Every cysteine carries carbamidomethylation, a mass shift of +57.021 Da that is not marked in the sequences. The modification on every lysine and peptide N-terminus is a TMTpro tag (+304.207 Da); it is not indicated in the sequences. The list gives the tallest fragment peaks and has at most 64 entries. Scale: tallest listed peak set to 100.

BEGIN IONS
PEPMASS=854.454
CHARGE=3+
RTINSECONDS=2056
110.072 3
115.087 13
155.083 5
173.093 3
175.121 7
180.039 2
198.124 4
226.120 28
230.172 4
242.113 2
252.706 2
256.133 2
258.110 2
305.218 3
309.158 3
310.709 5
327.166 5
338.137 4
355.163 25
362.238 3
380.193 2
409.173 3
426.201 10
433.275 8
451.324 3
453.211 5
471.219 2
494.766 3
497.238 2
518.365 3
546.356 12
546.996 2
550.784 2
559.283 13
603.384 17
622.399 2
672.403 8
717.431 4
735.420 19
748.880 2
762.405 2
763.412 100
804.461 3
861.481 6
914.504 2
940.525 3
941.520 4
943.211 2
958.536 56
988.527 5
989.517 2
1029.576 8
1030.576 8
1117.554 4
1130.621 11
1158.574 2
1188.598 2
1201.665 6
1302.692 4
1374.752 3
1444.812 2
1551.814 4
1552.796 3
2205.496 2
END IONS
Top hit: GALGCPQEAATATAPGSGTAVTLR [99%]
Matched intensity: 78%
Cleavages seen: 17 of 23
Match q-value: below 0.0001
Protein match: Calcium/manganese antiporter SLC30A10 (Slc30a10, Q3UVU3)
Species: Mus musculus
Precursor neutral mass: 2560.340 Da
Residues whose order the peaks leave open: P6-Q7, G18-L23
Assigned peaks:
155.083: int(PG)
173.093: int(AT)
175.121: y1
198.124: int(PQ-CO)
226.120: int(PQ)
242.113: int(PGS)
258.110: int(QE)
305.218: whole tag
327.166: int(TAPG)
355.163: int(PQE)
362.238: b1
426.201: int(PQEA)
433.275: b2
471.219: int(PGSGTA)
497.238: int(PQEAA)
518.365: a3
546.356: b3
603.384: b4
717.431: y7
735.420: a5
763.412: b5
804.461: y8
861.481: y9
940.525: y10-H2O
941.520: y10-NH3
958.536: y10
988.527: b7
1029.576: y11
1030.576: y11 13C
1117.554: b8
1130.621: y12
1188.598: b9
1201.665: y13
1302.692: y14

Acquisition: Sample organism: Mus musculus. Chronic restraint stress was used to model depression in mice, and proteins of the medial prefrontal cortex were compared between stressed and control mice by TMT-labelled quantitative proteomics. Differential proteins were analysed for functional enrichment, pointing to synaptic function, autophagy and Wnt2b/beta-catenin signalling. Recorded for this sample: material: medial prefrontal cortex. The digest was prepared with trypsin. Data were collected on Orbitrap Fusion Lumos.